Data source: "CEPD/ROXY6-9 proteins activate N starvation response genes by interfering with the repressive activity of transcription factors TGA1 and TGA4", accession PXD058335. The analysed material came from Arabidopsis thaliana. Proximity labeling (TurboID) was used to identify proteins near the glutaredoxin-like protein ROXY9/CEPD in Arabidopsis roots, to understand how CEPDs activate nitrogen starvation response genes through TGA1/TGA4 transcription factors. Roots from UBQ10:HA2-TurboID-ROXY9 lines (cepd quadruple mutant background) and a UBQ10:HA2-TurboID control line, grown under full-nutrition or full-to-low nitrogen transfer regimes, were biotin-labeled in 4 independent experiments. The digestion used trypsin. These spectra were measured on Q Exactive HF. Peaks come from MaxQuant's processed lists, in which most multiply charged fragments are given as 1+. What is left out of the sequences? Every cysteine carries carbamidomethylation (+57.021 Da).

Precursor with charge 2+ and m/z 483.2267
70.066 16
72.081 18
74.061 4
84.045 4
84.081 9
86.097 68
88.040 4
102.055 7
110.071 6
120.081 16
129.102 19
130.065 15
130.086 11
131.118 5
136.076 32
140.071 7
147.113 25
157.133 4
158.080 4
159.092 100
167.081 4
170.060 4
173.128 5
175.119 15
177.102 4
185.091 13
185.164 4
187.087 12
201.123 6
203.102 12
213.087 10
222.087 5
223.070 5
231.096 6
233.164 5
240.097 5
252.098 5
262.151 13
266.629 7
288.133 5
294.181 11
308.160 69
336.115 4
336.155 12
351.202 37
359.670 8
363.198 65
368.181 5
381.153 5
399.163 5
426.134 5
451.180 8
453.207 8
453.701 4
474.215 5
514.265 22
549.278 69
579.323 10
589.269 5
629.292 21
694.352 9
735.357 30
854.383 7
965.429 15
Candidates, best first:
  ETWWTSR - very likely
Modifications: none; Calculated mass: 964.4403 Da; Precursor error: -1.5 ppm; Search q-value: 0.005; Stretches of unproven order: E1-T2
Peak assignments:
ion	m/z
Imm-T	74.061
Imm-E-18	84.045
a1	102.055
Imm-W	159.092
y1	175.119
a2	203.102
b2-18	213.087
b2	231.096
y2	262.151
y4-17^2+	266.629
y5-17^2+	359.670
y3	363.198
y5^2+	368.181
b3-18	399.163
internal-TWW	474.215
y4	549.278
y5	735.357